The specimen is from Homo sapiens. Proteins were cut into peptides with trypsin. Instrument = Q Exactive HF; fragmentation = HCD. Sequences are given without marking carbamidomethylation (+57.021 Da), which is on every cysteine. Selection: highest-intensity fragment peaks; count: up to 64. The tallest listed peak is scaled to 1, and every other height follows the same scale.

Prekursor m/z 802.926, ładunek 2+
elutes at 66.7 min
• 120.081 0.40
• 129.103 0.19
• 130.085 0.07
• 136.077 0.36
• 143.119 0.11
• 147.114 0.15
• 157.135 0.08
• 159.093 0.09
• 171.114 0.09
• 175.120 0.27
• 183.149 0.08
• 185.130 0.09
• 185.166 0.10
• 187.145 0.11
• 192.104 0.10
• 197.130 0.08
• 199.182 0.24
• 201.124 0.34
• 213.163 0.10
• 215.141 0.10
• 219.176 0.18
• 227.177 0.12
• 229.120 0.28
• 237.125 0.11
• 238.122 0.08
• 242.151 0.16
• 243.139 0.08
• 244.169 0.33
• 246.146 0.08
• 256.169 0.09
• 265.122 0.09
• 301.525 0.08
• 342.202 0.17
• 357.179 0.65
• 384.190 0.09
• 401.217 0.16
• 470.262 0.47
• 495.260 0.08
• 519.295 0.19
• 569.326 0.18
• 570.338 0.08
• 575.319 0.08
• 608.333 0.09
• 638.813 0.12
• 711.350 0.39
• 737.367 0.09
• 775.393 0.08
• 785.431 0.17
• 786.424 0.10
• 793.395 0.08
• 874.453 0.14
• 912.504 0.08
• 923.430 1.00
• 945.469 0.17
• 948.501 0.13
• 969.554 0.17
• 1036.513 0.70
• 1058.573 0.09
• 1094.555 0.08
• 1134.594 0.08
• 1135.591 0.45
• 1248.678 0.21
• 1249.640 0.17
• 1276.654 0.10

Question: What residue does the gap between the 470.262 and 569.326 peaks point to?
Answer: Subtraction gives 99.064, which matches the residue mass of valine (V) (99.068).

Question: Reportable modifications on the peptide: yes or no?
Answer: No, none to report.

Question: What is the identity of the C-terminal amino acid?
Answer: It is arginine (R).

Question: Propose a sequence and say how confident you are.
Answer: DLQLVLPDYFPER (prob. 99%)

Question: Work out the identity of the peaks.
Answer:
120.08,F immonium
136.08,Y immonium
175.12,y1
185.17,int LV-CO
201.12,a2
213.16,int LV
229.12,b2
242.15,int LQ
357.18,b3
384.19,y3-NH3
401.22,y3
470.26,b4
569.33,b5
711.35,y5
923.43,y7
1036.51,y8
1135.59,y9
1248.68,y10